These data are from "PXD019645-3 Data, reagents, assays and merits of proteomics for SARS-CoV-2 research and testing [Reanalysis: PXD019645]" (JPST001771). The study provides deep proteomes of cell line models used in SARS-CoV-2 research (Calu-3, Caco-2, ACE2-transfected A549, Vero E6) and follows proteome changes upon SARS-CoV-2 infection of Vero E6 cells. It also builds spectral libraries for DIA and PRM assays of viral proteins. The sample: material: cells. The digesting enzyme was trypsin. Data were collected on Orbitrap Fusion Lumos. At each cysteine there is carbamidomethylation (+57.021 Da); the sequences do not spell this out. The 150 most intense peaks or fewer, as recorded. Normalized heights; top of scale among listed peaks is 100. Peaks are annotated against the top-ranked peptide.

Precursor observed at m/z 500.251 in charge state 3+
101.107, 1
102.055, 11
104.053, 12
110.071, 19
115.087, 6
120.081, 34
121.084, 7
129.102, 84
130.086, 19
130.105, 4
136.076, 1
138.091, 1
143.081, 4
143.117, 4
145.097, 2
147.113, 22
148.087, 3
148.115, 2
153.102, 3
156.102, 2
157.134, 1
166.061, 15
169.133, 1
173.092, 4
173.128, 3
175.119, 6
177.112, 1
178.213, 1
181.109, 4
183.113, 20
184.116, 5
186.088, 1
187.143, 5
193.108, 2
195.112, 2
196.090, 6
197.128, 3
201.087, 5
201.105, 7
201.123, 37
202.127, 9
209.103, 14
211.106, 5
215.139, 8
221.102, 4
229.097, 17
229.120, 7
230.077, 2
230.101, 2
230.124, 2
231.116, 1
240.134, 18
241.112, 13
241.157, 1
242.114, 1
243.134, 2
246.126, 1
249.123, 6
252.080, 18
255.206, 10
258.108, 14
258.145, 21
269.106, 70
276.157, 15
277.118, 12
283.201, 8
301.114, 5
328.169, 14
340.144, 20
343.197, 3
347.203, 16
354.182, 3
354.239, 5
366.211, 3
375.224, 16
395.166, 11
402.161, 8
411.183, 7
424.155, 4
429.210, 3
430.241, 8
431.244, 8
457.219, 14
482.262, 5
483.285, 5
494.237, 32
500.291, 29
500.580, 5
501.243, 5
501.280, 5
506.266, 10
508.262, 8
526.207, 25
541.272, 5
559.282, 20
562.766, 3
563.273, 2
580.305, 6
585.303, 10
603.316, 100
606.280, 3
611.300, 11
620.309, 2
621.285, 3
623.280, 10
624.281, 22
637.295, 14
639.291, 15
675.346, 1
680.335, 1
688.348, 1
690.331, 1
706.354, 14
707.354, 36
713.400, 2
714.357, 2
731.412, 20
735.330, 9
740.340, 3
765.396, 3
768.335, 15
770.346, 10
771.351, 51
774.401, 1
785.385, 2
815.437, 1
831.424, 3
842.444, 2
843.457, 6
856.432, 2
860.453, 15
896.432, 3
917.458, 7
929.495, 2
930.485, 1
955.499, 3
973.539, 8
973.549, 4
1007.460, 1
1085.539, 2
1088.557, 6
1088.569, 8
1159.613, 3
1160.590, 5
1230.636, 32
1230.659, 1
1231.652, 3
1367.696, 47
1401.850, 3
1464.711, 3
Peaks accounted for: 147.113: y1, 276.157: y2, 375.224: y3, 506.266: y4, 603.316: y5, 731.412: y6, 366.211: y6++, 860.453: y7, 973.539: y8, 1088.569: y9, 1159.613: y10, 580.305: y10++, 1230.636: y11, 1367.696: y12, 269.106: b2, 340.144: b3, 411.183: b4, 526.207: b5, 639.291: b6, 768.335: b7, 896.432: b8, 562.766: b10++, 129.102: y1-H2O, 130.086: y1-NH3, 258.145: y2-H2O, 585.303: y5-H2O, 713.400: y6-H2O, 842.444: y7-H2O, 675.346: y12-H2O++, 621.285: b6-H2O, 241.112: a2, 611.300: a6, 740.340: a7, 115.087: AA-CO internal, 143.081: AA internal, 181.109: HA-CO internal, 201.123: DL-CO internal, 209.103: HA internal, 215.139: LE-CO internal, 229.120: DL internal, 231.116: MV internal, 243.134: LE internal, 258.108: AAD internal, 328.169: PMV internal, 395.166: HAAD internal, 101.107: immonium K, 102.055: immonium E, 104.053: immonium M, 110.071: immonium H, 130.105: y1-H2O 13C, 148.115: y1 13C, 202.127: DL-CO internal 13C, 230.124: DL internal 13C, 242.114: a2 13C
Hits:
#1 MHAADLEKPMVEK (firm)
Modified residues: none | Chemical formula: C64H107N17O20S2 | Share of listed intensity explained: 55% | Bonds covered: 12 of 12 | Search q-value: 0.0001 | Observed mass: 1497.731 Da | Stretches of unproven order: none